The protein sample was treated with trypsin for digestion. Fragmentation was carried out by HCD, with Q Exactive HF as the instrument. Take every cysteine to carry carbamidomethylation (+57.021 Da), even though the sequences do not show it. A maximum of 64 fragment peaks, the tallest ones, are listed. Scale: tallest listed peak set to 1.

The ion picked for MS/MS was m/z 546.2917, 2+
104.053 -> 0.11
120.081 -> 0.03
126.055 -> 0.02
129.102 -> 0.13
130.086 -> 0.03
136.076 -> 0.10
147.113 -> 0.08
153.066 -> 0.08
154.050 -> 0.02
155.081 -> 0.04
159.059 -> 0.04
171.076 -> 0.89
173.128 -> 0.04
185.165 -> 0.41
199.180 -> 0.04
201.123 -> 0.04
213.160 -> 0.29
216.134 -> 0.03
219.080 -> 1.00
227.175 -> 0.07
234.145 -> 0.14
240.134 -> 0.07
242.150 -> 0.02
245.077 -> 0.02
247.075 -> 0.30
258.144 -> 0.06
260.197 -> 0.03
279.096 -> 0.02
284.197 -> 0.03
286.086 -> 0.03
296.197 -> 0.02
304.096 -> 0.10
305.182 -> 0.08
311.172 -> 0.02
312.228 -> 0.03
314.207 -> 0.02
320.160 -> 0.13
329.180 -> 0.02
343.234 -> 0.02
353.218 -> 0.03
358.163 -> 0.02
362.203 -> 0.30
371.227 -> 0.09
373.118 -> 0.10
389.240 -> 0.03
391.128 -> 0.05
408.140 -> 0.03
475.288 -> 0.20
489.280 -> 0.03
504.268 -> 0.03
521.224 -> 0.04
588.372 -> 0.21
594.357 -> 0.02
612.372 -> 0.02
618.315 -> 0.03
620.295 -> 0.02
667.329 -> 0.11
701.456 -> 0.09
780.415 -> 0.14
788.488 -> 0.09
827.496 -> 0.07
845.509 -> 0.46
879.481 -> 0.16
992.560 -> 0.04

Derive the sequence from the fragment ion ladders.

Taking the precursor at m/z 546.2917 with its charge of 2+, we get a neutral mass of 1090.569 Da.

In the y series, reading runs from the C-terminus and begins at water plus a proton (19.018):
y1 147.113: +128.095 = K
y2 234.145: +87.032 = S
y3 305.182: +71.037 = A
y4 362.203: +57.021 = G
y5 475.288: +113.085 = L/I
y6 588.372: +113.084 = L/I
y7 701.456: +113.084 = L/I
y8 788.488: +87.032 = S
y9 845.509: +57.021 = G
From the final y ion to the full peptide (MH+): 246.07 = maybe D + M; order not shown

The b-ion series, read from the N-terminus, with a start of 1.007 (one proton):
b2 247.075: +246.068 = maybe D + M; order not shown
b3 304.096: +57.021 = G
b4 391.128: +87.032 = S

From these steps alone: [246.068]GSLLLGASK. Each L may be isoleucine.

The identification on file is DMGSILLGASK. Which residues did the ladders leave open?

Gap 246.068 -> DM (246.067)
The whole peptide comes to 1090.569 Da, against 1090.569 measured.

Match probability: 99%
Fragment assignments: a2 (219.080), y9 (845.509), y4 (362.203), b2 (247.075), y6 (588.372), y5 (475.288), y2 (234.145), y1-H2O (129.102), imm M (104.053), b4-H2O (373.118), b3 (304.096), internal-GSIL (371.227), y8 (788.488), y7 (701.456), y1 (147.113), y3 (305.182), internal-GSI-H2O (240.134), y9-H2O (827.496), internal-IL (227.175), internal-GSI (258.144), b4 (391.128), internal-SI (201.123), internal-SI-CO (173.128), internal-IL-CO (199.180), b3-H2O (286.086), y1-NH3 (130.086), internal-LLG (284.197), y2-H2O (216.134), internal-SIL-H2O (296.197), internal-SIL (314.207), internal-LGA (242.150), internal-LGAS (329.180)